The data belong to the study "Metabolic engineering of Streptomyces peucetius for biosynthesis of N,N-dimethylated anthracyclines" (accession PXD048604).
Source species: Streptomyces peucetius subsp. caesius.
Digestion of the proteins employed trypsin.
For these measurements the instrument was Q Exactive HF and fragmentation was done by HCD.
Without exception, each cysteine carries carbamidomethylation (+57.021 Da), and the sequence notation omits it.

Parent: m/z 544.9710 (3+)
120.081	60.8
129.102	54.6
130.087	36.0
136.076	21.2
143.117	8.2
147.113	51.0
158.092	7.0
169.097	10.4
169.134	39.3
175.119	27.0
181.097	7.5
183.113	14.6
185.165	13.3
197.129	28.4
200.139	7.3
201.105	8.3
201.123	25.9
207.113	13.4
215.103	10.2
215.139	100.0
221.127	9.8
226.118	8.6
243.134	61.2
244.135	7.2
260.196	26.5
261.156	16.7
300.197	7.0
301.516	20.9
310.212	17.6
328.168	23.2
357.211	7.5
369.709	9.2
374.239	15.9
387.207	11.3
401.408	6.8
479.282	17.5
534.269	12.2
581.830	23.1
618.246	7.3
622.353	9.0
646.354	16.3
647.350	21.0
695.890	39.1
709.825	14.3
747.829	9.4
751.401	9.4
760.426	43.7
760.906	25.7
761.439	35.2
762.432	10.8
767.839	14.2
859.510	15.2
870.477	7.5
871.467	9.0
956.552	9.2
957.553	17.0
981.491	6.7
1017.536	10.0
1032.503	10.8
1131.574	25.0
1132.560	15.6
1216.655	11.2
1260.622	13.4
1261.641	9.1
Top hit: IEVEGDRIVTFNLK (0.99)
PTMs: none
Monoisotopic mass: 1631.8883 Da
Error: +1.8 ppm
Matched intensity: 42%
Cleavages seen: 8 of 13
Precursor neutral mass: 1631.891 Da
Peaks accounted for:
120.081	F immonium
129.102	y1-H2O
130.087	y1-NH3
147.113	y1
215.139	a2
243.134	b2
260.196	y2
261.156	y4^2+
357.211	y3-NH3
374.239	y3
581.830	y10^2+
622.353	y5
646.354	y11^2+
695.890	y12^2+
751.401	y13-H2O^2+
Further peaks fit a co-eluting peptide: MPVILCINK [z=2] - b3 328.168, y4 534.269, y5 647.350, y7 859.510, y8 956.552